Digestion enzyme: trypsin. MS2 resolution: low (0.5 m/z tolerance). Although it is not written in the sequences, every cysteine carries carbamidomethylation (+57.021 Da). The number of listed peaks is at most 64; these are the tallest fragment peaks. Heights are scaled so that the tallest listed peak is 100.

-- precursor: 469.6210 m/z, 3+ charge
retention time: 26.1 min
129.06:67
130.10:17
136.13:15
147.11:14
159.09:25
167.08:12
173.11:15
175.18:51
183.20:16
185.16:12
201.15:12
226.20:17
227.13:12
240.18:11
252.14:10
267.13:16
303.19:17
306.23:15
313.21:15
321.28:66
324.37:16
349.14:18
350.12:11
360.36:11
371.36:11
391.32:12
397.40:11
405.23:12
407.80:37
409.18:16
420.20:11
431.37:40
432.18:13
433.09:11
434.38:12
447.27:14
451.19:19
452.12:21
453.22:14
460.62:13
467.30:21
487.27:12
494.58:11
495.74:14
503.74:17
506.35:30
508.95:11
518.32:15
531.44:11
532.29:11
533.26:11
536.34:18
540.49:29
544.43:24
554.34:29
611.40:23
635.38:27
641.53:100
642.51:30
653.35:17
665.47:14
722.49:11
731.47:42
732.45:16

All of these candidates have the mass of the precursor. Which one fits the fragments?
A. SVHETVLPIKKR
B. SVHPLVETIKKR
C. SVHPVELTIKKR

SVHETVLPIKKR, listed as A. Counting the matched b and y ions gives 11 for A, 6 for B and 6 for C.

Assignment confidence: 0.99
Peak labels: 175.18: y1 | 303.19: y2 | 306.23: b3-H2O | 321.28: y5++ | 407.80: y10+++ | 431.37: y3 | 432.18: y3 13C | 536.34: b5-H2O | 544.43: y4 | 554.34: b5 | 635.38: b6-H2O | 641.53: y5 | 642.51: y5 13C | 653.35: b6